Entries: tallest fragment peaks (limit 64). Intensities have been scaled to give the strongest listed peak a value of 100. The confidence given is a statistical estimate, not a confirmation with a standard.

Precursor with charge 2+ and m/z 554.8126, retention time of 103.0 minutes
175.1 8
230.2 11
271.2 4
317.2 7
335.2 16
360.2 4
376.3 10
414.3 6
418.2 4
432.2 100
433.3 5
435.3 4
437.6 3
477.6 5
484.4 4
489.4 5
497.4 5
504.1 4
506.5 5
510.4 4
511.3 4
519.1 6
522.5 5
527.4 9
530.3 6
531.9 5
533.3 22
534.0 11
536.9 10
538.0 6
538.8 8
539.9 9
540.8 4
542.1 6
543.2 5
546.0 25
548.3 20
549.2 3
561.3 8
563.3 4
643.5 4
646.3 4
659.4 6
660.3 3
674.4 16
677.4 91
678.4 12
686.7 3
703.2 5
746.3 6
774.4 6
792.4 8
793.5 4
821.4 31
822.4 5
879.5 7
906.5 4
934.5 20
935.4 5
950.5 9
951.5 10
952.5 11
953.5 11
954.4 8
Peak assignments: {"175.1": "y1 +R", "435.3": "y3 +FL", "548.3": "y4 +I", "677.4": "y5 +E", "792.4": "y6 +D", "317.2": "b1 +[+229.1629]-S", "432.2": "b2 +D", "561.3": "b3 +E", "674.4": "b4 +I", "821.4": "b5 +F", "934.5": "b6 +L", "271.2": "y2-NH3", "418.2": "y3-NH3", "530.3": "y4-H2O", "659.4": "y5-H2O", "774.4": "y6-H2O", "414.3": "b2-H2O", "533.3": "a3", "646.3": "a4", "906.5": "a6", "546.0": "precursor-H2O 2+", "433.3": "b2 isotope", "549.2": "y4 isotope", "678.4": "y5 isotope", "822.4": "b5 isotope", "935.4": "b6 isotope"}
Putative IDs:
1. [+229.1629]-SDEIFLR (99%)
Modified residues: a TMT 6/10/11-plex tag on the N-terminus
Elemental formula: C47[13C]4H82N11[15N]O15
Theoretical neutral mass: 1107.6127 Da
Bonds covered: 6 of 6
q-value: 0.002
Protein's organism: Mus musculus
Specificity: one end was not made by the enzyme
Order taken from the database: none

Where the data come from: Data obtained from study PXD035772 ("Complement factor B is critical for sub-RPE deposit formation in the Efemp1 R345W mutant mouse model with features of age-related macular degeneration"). Biological source: Mus musculus. Whole eyes minus lens; reduction, alkylation, ethanol-chloroform precipitation, trypsin digestion, TMT11 labelling, pooled, high-pH reversed-phase fractionation into 12 fractions, SPS-MS3 on Orbitrap Fusion Lumos. Proteins were cut into peptides with trypsin. Recorded with CID fragmentation (instrument: Orbitrap Fusion Lumos). MS2 resolution: low (0.5 m/z tolerance).